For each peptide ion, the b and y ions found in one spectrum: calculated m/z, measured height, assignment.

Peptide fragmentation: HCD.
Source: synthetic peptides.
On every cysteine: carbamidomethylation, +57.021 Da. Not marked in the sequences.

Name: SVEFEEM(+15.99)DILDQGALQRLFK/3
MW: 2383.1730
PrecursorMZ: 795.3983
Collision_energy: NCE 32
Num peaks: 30
147.113 10 y1+
187.108 100 b2+
294.181 13 y2+
316.150 46 b3+
402.758 1 y6++
407.265 5 y3+
463.219 7 b4+
466.787 4 y8++
530.817 15 y9++
563.366 10 y4+
588.330 13 y10++
592.261 1 b5+
644.872 29 y11++
691.425 12 y5+
701.414 21 y12++
758.928 28 y13++
804.509 12 y6+
832.445 27 y14++
875.546 6 y7+
896.967 38 y15++
932.568 25 y8+
961.488 45 y16++
1035.022 51 y17++
1060.626 41 y9+
1099.544 43 y18++
1175.653 26 y10+
1288.737 24 y11+
1401.821 7 y12+
1516.848 3 y13+
1663.884 1 y14+

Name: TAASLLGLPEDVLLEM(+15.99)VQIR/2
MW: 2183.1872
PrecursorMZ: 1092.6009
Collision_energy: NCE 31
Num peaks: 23
173.092 9 b2+
175.119 15 y1+
331.161 8 b4+
416.262 13 y3+
444.245 12 b5+
515.330 6 y4+
557.329 8 b6+
614.351 15 b7+
616.339 4 y10++
662.365 9 y5+
727.435 10 b8+
729.387 5 y12++
791.408 8 y6+
904.492 8 y7+
1017.576 11 y8+
1116.645 10 y9+
1167.626 9 b12+
1231.672 6 y10+
1393.794 100 b14+
1457.767 100 y12+
1570.851 7 y13+
1627.872 24 y14+
1740.956 6 y15+

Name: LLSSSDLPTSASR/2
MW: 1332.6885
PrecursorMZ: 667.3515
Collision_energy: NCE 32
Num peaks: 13
175.119 7 y1+
227.175 40 b2+
314.207 9 b3+
420.220 4 y4+
488.271 4 b5+
603.298 9 b6+
618.321 96 y6+
731.405 28 y7+
846.432 20 y8+
933.464 27 y9+
1020.496 29 y10+
1107.528 100 y11+
1220.612 4 y12+

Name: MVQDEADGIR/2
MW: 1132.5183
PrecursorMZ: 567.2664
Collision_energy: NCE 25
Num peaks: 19
175.119 9 y1+
231.116 45 b2+
288.203 1 y2+
345.224 18 y3+
359.175 18 b3+
452.212 56 y8++
460.251 14 y4+
474.202 5 b4+
501.746 17 y9++
531.289 20 y5+
603.244 4 b5+
660.331 18 y6+
674.281 1 b6+
775.358 61 y7+
789.308 2 b7+
846.330 1 b8+
903.417 100 y8+
959.414 1 b9+
1002.485 11 y9+

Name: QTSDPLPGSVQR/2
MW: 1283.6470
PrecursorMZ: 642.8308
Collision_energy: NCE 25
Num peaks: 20
175.119 2 y1+
230.114 8 b2+
303.178 2 y2+
317.146 1 b3+
322.180 3 y6++
402.246 1 y3+
427.248 5 y8++
432.173 7 b4+
484.762 1 y9++
489.278 1 y4+
528.278 1 y10++
529.225 1 b5+
546.299 3 y5+
643.352 100 y6+
756.436 3 y7+
853.489 37 y8+
968.516 5 y9+
1055.548 13 y10+
1110.543 1 b11+
1156.596 1 y11+

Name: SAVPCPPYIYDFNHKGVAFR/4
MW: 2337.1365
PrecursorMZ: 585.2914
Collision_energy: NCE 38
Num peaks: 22
159.076 87 b2+
175.119 61 y1+
258.145 26 b3+
322.187 9 y2+
339.208 13 y6++
393.224 18 y3+
407.738 21 y7++
515.228 16 b5+
538.293 27 y9++
549.314 100 y5+
576.295 15 y14+++
595.807 35 y10++
608.646 30 y15+++
733.881 36 y12++
814.468 29 y7+
815.412 33 y13++
863.939 46 y14++
912.465 58 y15++
928.511 16 y8+
1075.580 25 y9+
1190.607 17 y10+
1353.670 20 y11+

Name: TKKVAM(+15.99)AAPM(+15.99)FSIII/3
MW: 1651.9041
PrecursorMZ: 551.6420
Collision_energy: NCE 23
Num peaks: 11
132.102 17 y1+
230.150 1 b2+
245.186 27 y2+
358.270 1 y3+
409.234 1 b8++
531.278 7 b10++
604.812 9 b11++
648.328 28 b12++
704.870 100 b13++
761.412 41 b14++
817.460 2 b8+

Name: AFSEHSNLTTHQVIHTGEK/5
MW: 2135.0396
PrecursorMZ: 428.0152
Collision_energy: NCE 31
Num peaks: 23
147.113 100 y1+
167.092 6 y3++
219.113 23 b2+
276.155 9 y2+
286.145 30 y5++
333.177 52 y3+
342.687 7 y6++
350.189 28 y9+++
383.872 7 y10+++
392.222 8 y7++
434.225 84 y4+
455.249 9 y12+++
524.780 74 y9++
567.960 44 y15+++
571.283 70 y5+
575.304 39 y10++
625.828 27 y11++
639.985 15 y17+++
682.370 14 y12++
684.367 52 y6+
782.908 11 y14++
783.436 61 y7+
911.495 33 y8+

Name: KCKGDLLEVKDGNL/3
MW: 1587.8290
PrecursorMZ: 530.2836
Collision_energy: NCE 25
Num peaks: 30
132.102 38 y1+
246.145 3 y2+
289.133 4 b2+
295.142 13 b5++
323.182 2 y6++
351.684 34 b6++
387.703 3 y7++
408.226 100 b7++
417.228 4 b3+
444.245 11 y8++
472.747 46 b8++
474.249 2 b4+
500.787 2 y9++
522.281 25 b9++
546.288 33 y5+
586.329 5 b10++
589.276 15 b5+
643.842 6 b11++
645.357 63 y6+
650.859 2 y12++
672.353 14 b12++
702.360 24 b6+
729.375 64 b13++
730.874 34 y13++
774.399 92 y7+
815.444 11 b7+
887.483 12 y8+
944.487 4 b8+
1000.567 3 y9+
1043.555 3 b9+

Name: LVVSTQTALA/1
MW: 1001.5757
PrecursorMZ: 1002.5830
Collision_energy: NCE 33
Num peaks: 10
203.139 9 y2+
213.160 100 b2+
312.228 45 b3+
375.224 2 y4+
399.260 21 b4+
500.308 7 b5+
503.282 4 y5+
628.366 9 b6+
729.414 11 b7+
800.451 6 b8+